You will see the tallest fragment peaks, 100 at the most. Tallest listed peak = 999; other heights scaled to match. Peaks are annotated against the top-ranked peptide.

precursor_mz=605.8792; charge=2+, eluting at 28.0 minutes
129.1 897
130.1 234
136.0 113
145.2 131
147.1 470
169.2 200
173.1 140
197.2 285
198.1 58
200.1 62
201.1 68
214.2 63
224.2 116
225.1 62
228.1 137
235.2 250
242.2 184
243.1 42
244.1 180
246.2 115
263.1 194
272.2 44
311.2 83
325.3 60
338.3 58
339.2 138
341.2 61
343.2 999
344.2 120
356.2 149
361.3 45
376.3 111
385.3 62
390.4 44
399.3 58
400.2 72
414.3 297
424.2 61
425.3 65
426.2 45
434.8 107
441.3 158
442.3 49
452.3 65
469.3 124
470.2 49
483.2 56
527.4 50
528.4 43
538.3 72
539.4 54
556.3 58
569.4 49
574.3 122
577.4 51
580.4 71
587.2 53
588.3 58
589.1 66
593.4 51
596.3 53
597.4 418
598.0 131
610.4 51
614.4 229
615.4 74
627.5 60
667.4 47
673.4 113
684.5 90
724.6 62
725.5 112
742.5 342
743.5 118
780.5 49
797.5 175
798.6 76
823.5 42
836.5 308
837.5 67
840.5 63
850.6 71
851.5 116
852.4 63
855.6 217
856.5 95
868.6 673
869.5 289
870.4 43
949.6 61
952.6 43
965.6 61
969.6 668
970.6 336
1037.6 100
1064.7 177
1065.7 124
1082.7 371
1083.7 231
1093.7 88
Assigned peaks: y1 = 147.1 | y2 = 246.2 | y3 = 343.2 | y4 = 414.3 | y5 = 527.4 | y6 = 614.4 | y7 = 742.5 | y8 = 855.6 | y9 = 969.6 | y10 = 1082.7 | b2 = 242.2 | b3 = 356.2 | b4 = 469.3 | b6 = 684.5 | b7 = 797.5 | b8 = 868.6 | b8^2 = 434.8 | b9 = 965.6 | b10 = 1064.7 | y1-H2O = 129.1 | y3-H2O = 325.3 | y7-NH3 = 725.5 | y9-NH3 = 952.6 | b2-H2O = 224.2 | b3-H2O = 338.3 | b3-NH3 = 339.2 | b4-NH3 = 452.3 | b5-NH3 = 580.4 | b6-NH3 = 667.4 | b7-NH3 = 780.5 | b8-H2O = 850.6 | b8-NH3 = 851.5 | a2 = 214.2 | a4 = 441.3 | a5 = 569.4 | a8 = 840.5 | b4 isotope = 470.2 | y6 isotope = 615.4 | y7 isotope = 743.5 | b7 isotope = 798.6 | b8-NH3 isotope = 852.4 | y8 isotope = 856.5 | b8 isotope = 869.5 | y9 isotope = 970.6 | y10 isotope = 1083.7
Ranked matches:
1. KLNIQSLAPVK - high
Molecular formula: C55H99N15O15
Calculated mass: 1209.7445 Da
Matched intensity: 62%
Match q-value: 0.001
Source protein: Periaxin (Prx, O55103)
Position in protein: 126-136
Termini: one end was not made by the enzyme

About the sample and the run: The analysed material came from Mus musculus. Experimental condition: strain: C57BL/6J; material: sciatic nerve myelin fraction (pooled nerves); extract: myelin isolated by sucrose gradient ultracentrifugation. The digesting enzyme was trypsin. Spectra were acquired by HCD fragmentation; the instrument was Orbitrap Fusion Lumos. Fragment tolerance: 0.5 m/z.